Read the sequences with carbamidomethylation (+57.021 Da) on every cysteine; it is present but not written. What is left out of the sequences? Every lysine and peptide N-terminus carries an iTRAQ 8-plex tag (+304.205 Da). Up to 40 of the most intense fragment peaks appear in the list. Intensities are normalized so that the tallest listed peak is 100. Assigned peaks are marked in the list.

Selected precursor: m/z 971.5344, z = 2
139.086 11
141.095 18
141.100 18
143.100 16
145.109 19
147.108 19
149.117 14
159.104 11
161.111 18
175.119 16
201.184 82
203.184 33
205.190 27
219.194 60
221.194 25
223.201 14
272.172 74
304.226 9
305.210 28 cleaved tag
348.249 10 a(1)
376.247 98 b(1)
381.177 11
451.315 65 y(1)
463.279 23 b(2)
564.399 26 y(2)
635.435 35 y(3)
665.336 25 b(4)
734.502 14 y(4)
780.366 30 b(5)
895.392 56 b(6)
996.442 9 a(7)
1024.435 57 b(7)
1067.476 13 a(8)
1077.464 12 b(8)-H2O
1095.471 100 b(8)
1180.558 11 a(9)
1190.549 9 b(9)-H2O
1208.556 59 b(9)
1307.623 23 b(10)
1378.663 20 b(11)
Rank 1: ASSDDDEALVALK (prob. 99%)
PTMs: only the fixed ones
Formula: C69[13C]14H140N20[15N]2O30
Monoisotopic mass: 1941.0516 Da
Share of listed intensity explained: 59%
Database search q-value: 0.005
Organism: Phaeodactylum tricornutum
Residues the ladder does not order: S3-D4

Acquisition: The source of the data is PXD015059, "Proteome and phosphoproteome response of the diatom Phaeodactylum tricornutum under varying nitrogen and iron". Sample: Phaeodactylum tricornutum. The digest was prepared with trypsin. The instrument in this experiment was LTQ Orbitrap Velos.